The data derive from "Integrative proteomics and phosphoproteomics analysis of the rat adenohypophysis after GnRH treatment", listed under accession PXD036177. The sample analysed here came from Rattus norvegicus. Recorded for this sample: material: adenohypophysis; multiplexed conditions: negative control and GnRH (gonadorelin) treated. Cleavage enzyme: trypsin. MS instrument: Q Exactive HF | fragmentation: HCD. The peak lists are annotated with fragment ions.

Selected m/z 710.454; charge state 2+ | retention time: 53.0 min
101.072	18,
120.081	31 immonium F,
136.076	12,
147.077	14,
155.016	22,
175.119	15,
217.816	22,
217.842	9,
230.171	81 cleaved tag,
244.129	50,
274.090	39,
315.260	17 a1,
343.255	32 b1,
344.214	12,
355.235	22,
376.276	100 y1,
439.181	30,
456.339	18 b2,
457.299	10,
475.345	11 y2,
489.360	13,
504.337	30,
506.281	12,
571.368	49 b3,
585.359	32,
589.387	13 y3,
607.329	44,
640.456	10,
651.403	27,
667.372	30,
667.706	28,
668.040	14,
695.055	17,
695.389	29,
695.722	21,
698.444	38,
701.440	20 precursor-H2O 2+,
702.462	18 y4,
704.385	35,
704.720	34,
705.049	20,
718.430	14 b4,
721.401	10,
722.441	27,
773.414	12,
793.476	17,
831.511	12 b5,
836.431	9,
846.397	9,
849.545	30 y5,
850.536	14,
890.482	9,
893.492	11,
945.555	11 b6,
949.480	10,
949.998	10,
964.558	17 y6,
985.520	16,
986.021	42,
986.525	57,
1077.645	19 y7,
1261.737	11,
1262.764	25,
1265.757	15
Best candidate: [+229.1629]-LLDFLNVK[+229.1629] - 99%
Modified residues: a TMT 6/10/11-plex tag on the N-terminus and a TMT 6/10/11-plex tag on K8 | Bond coverage: 7 of 7 | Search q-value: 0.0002 | Protein match: Divergent protein kinase domain 2A (Dipk2a, A0A0G2K1M5) | Position in protein: 82-89 | Protein's organism: Rattus norvegicus